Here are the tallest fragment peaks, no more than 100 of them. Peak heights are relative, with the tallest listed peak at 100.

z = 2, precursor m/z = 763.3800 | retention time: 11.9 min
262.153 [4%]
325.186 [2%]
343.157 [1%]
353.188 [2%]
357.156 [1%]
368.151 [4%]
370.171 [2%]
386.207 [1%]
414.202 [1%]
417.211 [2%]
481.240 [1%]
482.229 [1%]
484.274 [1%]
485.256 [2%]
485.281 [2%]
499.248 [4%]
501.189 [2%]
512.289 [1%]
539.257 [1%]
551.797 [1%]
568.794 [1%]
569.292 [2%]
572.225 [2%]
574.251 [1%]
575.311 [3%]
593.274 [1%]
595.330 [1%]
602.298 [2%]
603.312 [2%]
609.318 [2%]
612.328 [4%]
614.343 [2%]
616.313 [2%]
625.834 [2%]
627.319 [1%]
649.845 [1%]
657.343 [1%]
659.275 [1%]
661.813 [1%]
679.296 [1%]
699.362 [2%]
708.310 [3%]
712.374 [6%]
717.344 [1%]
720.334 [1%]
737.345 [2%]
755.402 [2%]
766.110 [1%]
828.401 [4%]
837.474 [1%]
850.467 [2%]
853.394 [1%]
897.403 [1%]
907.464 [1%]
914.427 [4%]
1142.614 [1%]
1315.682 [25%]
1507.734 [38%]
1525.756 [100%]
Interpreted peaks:
914.427 y9+
699.362 y13++
499.248 b5+
612.328 b6+
897.403 y9-NH3+
625.834 y12-H2O++
368.151 b4-H2O+
481.240 b5-H2O+
482.229 b5-NH3+
1525.756 p+
Best hit: GAEQIITISNANSHA
Estimated confidence: uncertain, 60%
Runners-up: anything else [uncertain, 40%]

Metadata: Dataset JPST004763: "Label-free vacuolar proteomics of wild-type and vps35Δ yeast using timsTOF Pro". The sample is from Saccharomyces cerevisiae. Conditions of this sample: strain: BY4741; material: isolated vacuoles; genotype: vps35 deletion; time: stationary phase. Enzyme used for proteolysis: trypsin. MS used: timsTOF Pro.